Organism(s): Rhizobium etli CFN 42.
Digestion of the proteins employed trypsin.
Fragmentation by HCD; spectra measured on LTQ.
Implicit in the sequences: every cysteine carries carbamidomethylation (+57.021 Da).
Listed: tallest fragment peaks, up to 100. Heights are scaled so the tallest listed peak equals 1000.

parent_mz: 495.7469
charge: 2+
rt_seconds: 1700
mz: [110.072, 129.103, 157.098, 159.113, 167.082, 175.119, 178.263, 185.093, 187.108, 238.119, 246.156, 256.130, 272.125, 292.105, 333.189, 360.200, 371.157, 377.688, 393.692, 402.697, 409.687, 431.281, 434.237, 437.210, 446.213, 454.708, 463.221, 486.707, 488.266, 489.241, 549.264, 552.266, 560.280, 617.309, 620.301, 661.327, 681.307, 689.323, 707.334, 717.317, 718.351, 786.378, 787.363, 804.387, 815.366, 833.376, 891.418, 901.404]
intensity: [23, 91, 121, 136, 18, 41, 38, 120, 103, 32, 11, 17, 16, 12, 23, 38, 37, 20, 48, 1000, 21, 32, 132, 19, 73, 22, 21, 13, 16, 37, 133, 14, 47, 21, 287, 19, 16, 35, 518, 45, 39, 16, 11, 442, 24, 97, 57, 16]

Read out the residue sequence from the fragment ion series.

Neutral precursor mass: 989.479 Da, from m/z 495.7469 at charge 2+.

The y series is read from the C-terminus and starts from water plus a proton (19.018):
y1 175.119: +156.101 = R
y2 246.156: +71.037 = A
y3 333.189: +87.033 = S
y4 434.237: +101.048 = T
y5 549.264: +115.027 = D
y6 620.301: +71.037 = A
y7 707.334: +87.033 = S
y8 804.387: +97.053 = P
y9 891.418: +87.031 = S
From the final y ion to the whole peptide (MH+): 99.07 = V

Peptide matched to the spectrum: VSPSADTSAR, computed mass 989.478 Da.

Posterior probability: 0.99
Labelled peaks: y8 2+ = 402.697, y7 = 707.334, y8 = 804.387, y6 = 620.301, a2 = 159.113, y5 = 549.264, y4 = 434.237, int(SP-CO) = 157.098, int(SP) = 185.093, b2 = 187.108, y9 2+ = 446.213, y9 = 891.418, y8-H2O 2+ = 393.692, y1 = 175.119, int(PSAD) = 371.157, y7-H2O = 689.323, int(PSA-H2O) = 238.119, y3 = 333.189, y9-H2O 2+ = 437.210, int(SP-H2O) = 167.082, int(PSA) = 256.130, int(SPS) = 272.125, y8-H2O = 786.378, y2 = 246.156, y8-NH3 = 787.363